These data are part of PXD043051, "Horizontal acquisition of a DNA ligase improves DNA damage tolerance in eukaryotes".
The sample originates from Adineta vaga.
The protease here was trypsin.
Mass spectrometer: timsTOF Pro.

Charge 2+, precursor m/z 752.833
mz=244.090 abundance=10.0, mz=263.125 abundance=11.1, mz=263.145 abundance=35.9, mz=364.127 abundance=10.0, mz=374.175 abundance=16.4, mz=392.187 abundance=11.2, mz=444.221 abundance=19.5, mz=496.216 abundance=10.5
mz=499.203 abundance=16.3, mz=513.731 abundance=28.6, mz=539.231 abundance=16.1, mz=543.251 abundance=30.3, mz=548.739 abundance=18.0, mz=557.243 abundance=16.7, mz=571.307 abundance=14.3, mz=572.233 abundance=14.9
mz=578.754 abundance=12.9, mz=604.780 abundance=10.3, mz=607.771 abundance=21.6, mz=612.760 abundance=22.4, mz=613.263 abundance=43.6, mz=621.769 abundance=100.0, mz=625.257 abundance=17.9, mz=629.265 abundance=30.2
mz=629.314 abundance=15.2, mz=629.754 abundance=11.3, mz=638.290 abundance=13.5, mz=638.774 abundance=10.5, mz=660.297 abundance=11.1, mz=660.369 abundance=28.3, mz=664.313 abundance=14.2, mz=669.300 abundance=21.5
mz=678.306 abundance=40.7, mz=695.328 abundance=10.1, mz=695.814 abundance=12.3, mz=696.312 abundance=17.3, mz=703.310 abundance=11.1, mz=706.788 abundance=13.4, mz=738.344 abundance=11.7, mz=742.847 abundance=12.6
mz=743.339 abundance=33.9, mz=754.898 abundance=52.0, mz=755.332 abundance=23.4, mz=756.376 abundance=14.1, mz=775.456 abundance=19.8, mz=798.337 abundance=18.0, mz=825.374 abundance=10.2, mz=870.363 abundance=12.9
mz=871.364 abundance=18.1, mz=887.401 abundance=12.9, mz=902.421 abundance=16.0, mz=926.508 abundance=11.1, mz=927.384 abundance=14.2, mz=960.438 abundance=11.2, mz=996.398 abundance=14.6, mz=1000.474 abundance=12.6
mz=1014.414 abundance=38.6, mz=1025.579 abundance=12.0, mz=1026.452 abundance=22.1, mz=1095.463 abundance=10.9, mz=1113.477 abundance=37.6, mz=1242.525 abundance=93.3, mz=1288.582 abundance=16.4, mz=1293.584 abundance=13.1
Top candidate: SEGGSSIHDGSVELM
Confidence: 99%
Molecular formula: C60H97N17O26S; Theoretical neutral mass: 1503.6511 Da; Share of listed intensity explained: 41%; Neutral mass: 1503.651 Da; Order not fixed by the main ion series: S1-E2, G3-S6
Fragment assignments: 263.15 = y2, 374.18 = y3-18, 392.19 = y3, 557.24 = b12^2, 612.76 = b13-18^2, 621.77 = b13^2, 669.30 = b14-18^2, 678.31 = b14^2, 755.33 = b8, 870.36 = b9, 887.40 = y8, 927.38 = b10, 996.40 = b11-18, 1000.47 = y9, 1014.41 = b11, 1095.46 = b12-18, 1113.48 = b12, 1242.53 = b13, 1288.58 = y13